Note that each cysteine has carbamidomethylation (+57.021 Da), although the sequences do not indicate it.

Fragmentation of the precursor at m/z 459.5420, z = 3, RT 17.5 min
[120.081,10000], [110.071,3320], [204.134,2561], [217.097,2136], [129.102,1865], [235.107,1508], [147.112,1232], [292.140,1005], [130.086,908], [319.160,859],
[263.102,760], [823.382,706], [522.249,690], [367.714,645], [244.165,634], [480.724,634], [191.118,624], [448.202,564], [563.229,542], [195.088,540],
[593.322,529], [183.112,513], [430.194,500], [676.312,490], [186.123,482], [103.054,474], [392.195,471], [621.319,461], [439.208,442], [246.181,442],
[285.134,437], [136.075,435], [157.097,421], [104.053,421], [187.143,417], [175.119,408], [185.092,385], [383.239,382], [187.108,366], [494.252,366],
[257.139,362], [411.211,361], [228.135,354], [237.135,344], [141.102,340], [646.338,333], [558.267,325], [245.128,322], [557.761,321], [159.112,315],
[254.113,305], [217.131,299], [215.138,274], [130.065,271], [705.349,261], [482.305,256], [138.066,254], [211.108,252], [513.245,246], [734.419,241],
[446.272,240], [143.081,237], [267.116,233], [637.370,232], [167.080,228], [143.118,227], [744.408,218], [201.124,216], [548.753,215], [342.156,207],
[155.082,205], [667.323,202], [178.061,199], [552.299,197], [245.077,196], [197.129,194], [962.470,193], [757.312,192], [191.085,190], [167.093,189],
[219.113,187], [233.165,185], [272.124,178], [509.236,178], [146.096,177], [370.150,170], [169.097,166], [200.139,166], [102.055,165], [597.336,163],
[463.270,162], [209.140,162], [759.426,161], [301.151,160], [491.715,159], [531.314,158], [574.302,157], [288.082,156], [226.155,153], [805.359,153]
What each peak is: {"y1 +K": 147.11, "y2 +G": 204.13, "y3 +N[Deamidated]": 319.16, "y4 +E": 448.20, "y5 +D": 563.23, "y6 +L": 676.31, "y7 +F": 823.38, "y8++ +H": 480.72, "y9++ +G": 509.24, "y10++ +P": 557.76, "b2 +FD": 263.10, "y1-H2O": 129.10, "y1-NH3": 130.09, "y2-H2O": 186.12, "y2-NH3": 187.11, "y3-H2O": 301.15, "y4-H2O": 430.19, "y10-H2O++": 548.75, "a2": 235.11, "int(PG)": 155.08, "int(GH-CO)": 167.09, "int(GH)": 195.09, "int(DE)": 245.08, "int(HF-CO)": 257.14, "int(HF)": 285.13, "int(PGH)": 292.14, "int(GHF)": 342.16, "int(PGHF)": 439.21, "int(HFLD)": 513.25, "int(PGHFLD)": 667.32, "imm(E)": 102.06, "imm(H)": 110.07, "imm(F)": 120.08, "y10++ iso1": 558.27}
Best match: FDPGHFLDEN[Deamidated]GK
P(correct): 99%
Alternatives: none close
PTMs: deamidation on N10
Calculated mass: 1375.6044 Da
Cleavages seen: 10 of 11
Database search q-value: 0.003
Order taken from the database: F1-D2

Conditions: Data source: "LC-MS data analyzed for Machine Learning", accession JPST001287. The biological material was derived from Mus musculus. Sample conditions: strain: C57BL/6; material: liver; health: healthy adult male; extract: tryptic and Lys-C peptides. Proteolytic enzyme: trypsin. MS/MS acquired on Q Exactive.